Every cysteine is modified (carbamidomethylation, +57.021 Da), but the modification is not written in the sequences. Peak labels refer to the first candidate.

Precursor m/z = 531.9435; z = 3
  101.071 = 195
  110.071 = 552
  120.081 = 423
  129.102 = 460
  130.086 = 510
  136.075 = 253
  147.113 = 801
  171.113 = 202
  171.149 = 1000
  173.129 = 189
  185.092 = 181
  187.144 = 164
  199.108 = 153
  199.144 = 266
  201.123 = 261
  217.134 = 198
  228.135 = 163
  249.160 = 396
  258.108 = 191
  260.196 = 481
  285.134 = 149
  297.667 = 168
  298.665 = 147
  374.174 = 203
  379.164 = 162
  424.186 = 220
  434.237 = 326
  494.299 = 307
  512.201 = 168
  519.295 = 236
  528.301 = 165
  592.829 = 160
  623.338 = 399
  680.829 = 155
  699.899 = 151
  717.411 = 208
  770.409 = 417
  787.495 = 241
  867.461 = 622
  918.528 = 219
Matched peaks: 147.113 = y1 +K; 260.196 = y2 +L; 494.299 = y4 +SF; 623.338 = y5 +E; 770.409 = y6 +F; 867.461 = y7 +P; 434.237 = y7²⁺; 199.144 = b2 +VV; 129.102 = y1-H2O; 130.086 = y1-NH3; 171.149 = a2; 185.092 = int SP; 228.135 = int VQ; 258.108 = int QE; 374.174 = int PFE; 101.071 = Q immonium; 120.081 = F immonium
Best candidate: VVQESPSPFESFLK
Probability: 0.99
Chemical formula: C74H112N16O23 | Calculated mass: 1592.8086 Da | Intensity explained: 59%

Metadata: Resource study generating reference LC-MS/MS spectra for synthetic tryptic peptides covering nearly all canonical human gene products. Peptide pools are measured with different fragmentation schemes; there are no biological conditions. Experimental condition: run type: standard. Dissociation method: HCD. No biological sample was used; the peptides were synthesised.